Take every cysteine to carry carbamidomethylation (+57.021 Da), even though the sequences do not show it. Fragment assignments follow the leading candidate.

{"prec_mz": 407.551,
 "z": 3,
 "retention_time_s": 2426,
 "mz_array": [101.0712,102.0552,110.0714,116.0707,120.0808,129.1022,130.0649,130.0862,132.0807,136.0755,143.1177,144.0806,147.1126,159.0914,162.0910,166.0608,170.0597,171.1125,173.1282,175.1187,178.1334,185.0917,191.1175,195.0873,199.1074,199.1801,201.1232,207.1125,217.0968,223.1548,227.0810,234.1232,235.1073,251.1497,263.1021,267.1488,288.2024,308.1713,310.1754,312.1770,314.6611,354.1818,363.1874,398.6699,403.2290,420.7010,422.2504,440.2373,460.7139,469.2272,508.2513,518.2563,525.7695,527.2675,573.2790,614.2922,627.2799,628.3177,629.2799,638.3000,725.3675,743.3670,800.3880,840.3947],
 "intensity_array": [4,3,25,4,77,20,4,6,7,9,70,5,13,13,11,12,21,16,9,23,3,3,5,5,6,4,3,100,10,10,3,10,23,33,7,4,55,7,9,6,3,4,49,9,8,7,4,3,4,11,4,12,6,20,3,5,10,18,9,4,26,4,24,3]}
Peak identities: 101.0712 -> Imm-Q, 110.0714 -> Imm-H, 143.1177 -> a2, 171.1125 -> b2, 175.1187 -> y1, 288.2024 -> y2, 308.1713 -> LHG internal, 403.2290 -> y3, 460.7139 -> y8-NH3²⁺, 469.2272 -> y8²⁺, 518.2563 -> y4, 525.7695 -> y9²⁺, 743.3670 -> y6, 800.3880 -> y7
Peptide: GLLHGPQDDLR
Reliability: 99%
Calculated mass: 1219.6309 Da
From protein: Cadherin-15 (CDH15, P55291)
Location: 638-648

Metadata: The sample was prepared from Homo sapiens. Experimental condition: method: strong cation exchange fractionation; extract: strong cation exchange peptide fraction; fraction: SCX fraction X. enzyme=trypsin. Ion dissociation was performed by HCD.